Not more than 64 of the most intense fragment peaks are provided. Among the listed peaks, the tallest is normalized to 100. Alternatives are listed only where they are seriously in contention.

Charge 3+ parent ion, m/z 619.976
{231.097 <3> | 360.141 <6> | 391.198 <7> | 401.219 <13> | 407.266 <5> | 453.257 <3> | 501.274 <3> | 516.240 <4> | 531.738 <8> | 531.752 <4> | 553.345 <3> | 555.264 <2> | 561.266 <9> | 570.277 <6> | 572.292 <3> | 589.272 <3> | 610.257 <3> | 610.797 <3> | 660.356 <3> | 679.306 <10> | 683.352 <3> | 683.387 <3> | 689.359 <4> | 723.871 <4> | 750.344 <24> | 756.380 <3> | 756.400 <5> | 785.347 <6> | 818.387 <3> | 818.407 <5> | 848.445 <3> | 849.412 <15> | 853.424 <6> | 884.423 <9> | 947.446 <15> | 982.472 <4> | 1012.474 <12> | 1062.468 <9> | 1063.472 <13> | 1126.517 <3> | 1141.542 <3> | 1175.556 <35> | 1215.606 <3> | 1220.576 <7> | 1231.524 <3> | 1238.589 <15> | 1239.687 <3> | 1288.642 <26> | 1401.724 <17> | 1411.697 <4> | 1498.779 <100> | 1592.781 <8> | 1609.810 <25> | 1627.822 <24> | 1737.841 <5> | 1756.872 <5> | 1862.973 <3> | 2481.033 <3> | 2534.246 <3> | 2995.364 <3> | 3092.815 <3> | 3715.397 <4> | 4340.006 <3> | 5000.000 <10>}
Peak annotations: 561.266 = y4; 689.359 = y5; 818.407 = y6; 947.446 = y7; 1062.468 = y8; 531.738 = y8^2; 1175.556 = y9; 1288.642 = y10; 1401.724 = y11; 1498.779 = y12; 1627.822 = y13; 1756.872 = y14; 231.097 = b2; 360.141 = b3; 570.277 = b5; 1609.810 = y13-H2O
Candidates:
1) TEEPLILDEEKEQER (confident)
Theoretical neutral mass: 1856.9004 Da
Matched intensity: 53%
Backbone bonds with an ion: 11 of 14
Order taken from the database: E12-R15

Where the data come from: The sample is from Adineta vaga. The sample: material: whole animal soluble protein extract. Protein digestion was performed with trypsin. Run on timsTOF Pro.